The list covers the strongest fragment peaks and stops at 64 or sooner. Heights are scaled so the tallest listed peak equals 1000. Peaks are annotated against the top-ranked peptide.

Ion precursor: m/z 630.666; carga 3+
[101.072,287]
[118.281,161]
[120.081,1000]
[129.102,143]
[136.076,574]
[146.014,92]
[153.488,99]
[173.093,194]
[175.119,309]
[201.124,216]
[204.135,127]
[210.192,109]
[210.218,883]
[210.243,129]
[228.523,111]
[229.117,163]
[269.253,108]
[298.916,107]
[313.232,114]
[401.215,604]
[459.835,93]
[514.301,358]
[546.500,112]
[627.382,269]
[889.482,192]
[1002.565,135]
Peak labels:
120.081 → immonium F
401.215 → y3
514.301 → y4
175.119 → y1
101.072 → immonium Q
627.382 → y5
201.124 → int(LS)
889.482 → y7
229.117 → int(LD)
1002.565 → y8
Proposed sequence: EETLSTVQLDFLLPER
Match confidence: 0.90
Modifications: none
Theoretical neutral mass: 1888.9782 Da
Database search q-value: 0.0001
Protein match: Threonine--tRNA ligase 1 (thrS, P18255)
Location: 485-500
Measured neutral mass: 1888.976 Da

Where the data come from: The sample was obtained from Bacillus subtilis subsp. subtilis str. 168. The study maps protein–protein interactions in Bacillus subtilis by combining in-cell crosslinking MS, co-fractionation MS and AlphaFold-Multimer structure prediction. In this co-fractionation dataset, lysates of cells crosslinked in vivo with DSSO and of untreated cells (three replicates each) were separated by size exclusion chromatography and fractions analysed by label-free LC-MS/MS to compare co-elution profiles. Digestion: trypsin. The instrument used was Q Exactive.